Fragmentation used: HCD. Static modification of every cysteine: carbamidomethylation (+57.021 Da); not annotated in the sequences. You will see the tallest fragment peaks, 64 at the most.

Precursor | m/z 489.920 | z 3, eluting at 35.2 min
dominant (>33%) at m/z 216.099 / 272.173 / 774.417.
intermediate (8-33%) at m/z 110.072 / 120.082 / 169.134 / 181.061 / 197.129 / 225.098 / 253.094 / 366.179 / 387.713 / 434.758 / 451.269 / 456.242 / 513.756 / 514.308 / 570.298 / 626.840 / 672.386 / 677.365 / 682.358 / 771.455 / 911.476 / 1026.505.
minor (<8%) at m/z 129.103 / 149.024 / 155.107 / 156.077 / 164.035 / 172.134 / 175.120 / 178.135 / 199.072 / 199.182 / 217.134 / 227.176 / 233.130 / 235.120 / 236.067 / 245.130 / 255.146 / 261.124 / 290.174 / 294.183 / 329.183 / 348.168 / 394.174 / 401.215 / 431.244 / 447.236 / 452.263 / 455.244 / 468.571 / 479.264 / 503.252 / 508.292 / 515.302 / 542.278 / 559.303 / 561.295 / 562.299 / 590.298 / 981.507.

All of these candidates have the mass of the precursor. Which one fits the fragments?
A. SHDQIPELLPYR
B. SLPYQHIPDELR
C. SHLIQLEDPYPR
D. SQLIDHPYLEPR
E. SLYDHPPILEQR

Answer: D, SQLIDHPYLEPR.

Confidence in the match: 90%
Marked peaks:
110.072: immonium H
175.120: y1
199.072: b2-NH3
199.182: int. LI-CO
216.099: b2
225.098: int. DH-CO
227.176: int. LI
233.130: int. PY-CO
235.120: int. HP
253.094: int. DH
255.146: y2-NH3
261.124: int. PY
272.173: y2
329.183: b3
366.179: int. IDH
387.713: y6²⁺
401.215: y3
447.236: y7-H2O²⁺
456.242: y7²⁺
479.264: int. LIDH
503.252: int. PYLE
513.756: y8²⁺
561.295: y9-H2O²⁺
570.298: y9²⁺
626.840: y10²⁺
677.365: y5
682.358: y11-NH3²⁺
774.417: y6
911.476: y7
1026.505: y8